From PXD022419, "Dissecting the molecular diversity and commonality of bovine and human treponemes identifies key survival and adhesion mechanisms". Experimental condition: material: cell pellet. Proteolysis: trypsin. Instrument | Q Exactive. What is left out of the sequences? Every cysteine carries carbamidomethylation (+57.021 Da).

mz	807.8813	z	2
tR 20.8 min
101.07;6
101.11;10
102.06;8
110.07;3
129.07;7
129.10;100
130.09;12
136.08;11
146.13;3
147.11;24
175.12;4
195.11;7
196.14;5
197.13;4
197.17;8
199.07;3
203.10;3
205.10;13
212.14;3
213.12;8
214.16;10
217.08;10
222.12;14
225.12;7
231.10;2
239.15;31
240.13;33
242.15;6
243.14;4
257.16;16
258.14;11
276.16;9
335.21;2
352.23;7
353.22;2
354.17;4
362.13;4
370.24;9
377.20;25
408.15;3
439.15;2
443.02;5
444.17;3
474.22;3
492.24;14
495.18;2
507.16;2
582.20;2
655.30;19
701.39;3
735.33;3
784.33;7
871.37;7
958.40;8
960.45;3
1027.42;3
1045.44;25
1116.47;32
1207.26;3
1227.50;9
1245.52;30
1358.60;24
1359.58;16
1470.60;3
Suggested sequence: KQIEASSSEYDTEK
Confidence: high, 99%
Also possible: none
PTMs: none
Formula: C67H107N17O29
Calculated monoisotopic mass: 1613.7421 Da
Error: +3.7 ppm
Matched intensity: 80%
Backbone bonds with an ion: 12 of 13
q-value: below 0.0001
Protein: Chaperonin GroEL (groL, A0A0B7GQ81)
Protein positions: 350-363
Observed mass: 1613.748 Da
Residues whose order the peaks leave open: K1-Q2
What each peak is:
101.07  imm Q
101.11  a1
102.06  imm E
129.10  y1-H2O
130.09  y1-NH3
136.08  imm Y
147.11  y1
199.07  int. SE-H2O
203.10  int. TE-CO
214.16  int. QI-CO
217.08  int. SE
225.12  int. IE-H2O
231.10  int. TE
239.15  b2-H2O
240.13  b2-NH3
242.15  int. QI
243.14  int. IE
257.16  b2
258.14  y2-H2O
276.16  y2
352.23  b3-H2O
353.22  b3-NH3
370.24  b3
377.20  y3
474.22  y4-H2O
492.24  y4
495.18  int. SEYD
655.30  y5
735.33  y13-NH3²⁺
784.33  y6
871.37  y7
958.40  y8
1027.42  y9-H2O
1045.44  y9
1116.47  y10
1227.50  y11-H2O
1245.52  y11
1358.60  y12